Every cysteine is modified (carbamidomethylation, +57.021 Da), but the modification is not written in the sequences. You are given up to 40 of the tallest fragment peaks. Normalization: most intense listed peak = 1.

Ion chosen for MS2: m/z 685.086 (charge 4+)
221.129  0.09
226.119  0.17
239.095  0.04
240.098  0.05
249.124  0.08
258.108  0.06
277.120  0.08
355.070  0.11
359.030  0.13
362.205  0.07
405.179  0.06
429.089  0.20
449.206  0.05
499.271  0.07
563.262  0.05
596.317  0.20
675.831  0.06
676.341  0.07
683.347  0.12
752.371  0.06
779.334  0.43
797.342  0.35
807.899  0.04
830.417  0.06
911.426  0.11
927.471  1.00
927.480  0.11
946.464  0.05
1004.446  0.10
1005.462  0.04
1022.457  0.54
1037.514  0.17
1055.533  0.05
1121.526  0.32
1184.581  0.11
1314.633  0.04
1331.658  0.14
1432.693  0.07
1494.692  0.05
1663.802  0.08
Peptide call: EGASHSLDPQVIATFEQPFSPHGGTK [99%]
PTMs: none
Elemental formula: C121H181N33O40
Calculated mass: 2736.3144 Da
Protein: Phosphogluconate dehydratase (edd, A0A7H8UFL6)
Location: 396-421
Neutral mass: 2736.315 Da
Order taken from the database: E1-A3, S4-D8, P9-Q10, G23-K26
Peak annotations: y9 927.471; b10 1022.457; b8-18 779.334; b8 797.342; b11 1121.526; y6 596.317; y10-18 1037.514; int(PQ) 226.119; y12 1331.658; y7 683.347; y11 1184.581; b10-18 1004.446; int(TF-28) 221.129; int(TF) 249.124; int(FE) 277.120; y5 499.271; y4 362.205; y13 1432.693; b3 258.108; y8 830.417; y14^2 752.371; int(FEQ) 405.179; b3-18 240.098; int(ATFE) 449.206; y10 1055.533; y12-17 1314.633

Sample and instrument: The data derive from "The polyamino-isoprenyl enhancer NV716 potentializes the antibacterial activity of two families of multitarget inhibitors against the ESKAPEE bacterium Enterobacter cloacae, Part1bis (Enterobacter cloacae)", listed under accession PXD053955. The biological source of the sample is Enterobacter cloacae. The sample: strain: ATCC 23355; material: cell lysate; extract: streptavidin enrichment of click-labelled proteins. Proteolytic enzyme: trypsin. The spectra were recorded on Q Exactive Plus. Fragment peaks have been charge-reduced to 1+ wherever their charge could be determined.